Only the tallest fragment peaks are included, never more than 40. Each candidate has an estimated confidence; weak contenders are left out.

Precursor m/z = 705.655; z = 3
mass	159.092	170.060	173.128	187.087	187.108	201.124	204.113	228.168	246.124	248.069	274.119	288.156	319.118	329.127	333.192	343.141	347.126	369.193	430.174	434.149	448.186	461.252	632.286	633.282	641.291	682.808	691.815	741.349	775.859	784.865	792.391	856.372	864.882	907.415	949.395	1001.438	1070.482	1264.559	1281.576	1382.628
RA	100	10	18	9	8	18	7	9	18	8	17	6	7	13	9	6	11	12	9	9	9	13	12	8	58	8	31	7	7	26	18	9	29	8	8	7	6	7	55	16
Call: ISWC(+57.02)SVTPNYDH(+57.02)HGAWK (prob. 40%); alternatively ISWC(+57.02)SVTPNYDHH(+57.02)GAWK (prob. 35%)
Ions assigned, assuming the first: 333.192 [y2 +WK]; 461.252 [y4 +GA]; 792.391 [y6 +H(+57.02)H]; 907.415 [y7 +D]; 1070.482 [y8 +Y]; 1281.576 [y10 +PN]; 641.291 [y10++]; 1382.628 [y11 +T]; 691.815 [y11++]; 741.349 [y12++ +V]; 784.865 [y13++ +S]; 864.882 [y14++ +C(+57.02)]; 1001.438 [y16++ +SW]; 201.124 [b2 +IS]; 856.372 [b14++]; 1264.559 [y10-NH3]; 632.286 [y10-H2O++]; 682.808 [y11-H2O++]; 775.859 [y13-H2O++]; 369.193 [b3-H2O]; 173.128 [a2]; 187.108 [int SV]; 246.124 [int SW-CO]; 248.069 [int C(+57.02)S]; 274.119 [int SW]; 288.156 [int SVT]; 434.149 [int SWC(+57.02)]; 448.186 [int C(+57.02)SVT]; 159.092 [imm(W)]

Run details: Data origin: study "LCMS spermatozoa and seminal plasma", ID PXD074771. In terms of species, the sample is from Equus caballus. The sample: material: seminal plasma. Enzyme: trypsin. Fragment spectra were generated by HCD and measured on Q Exactive HF.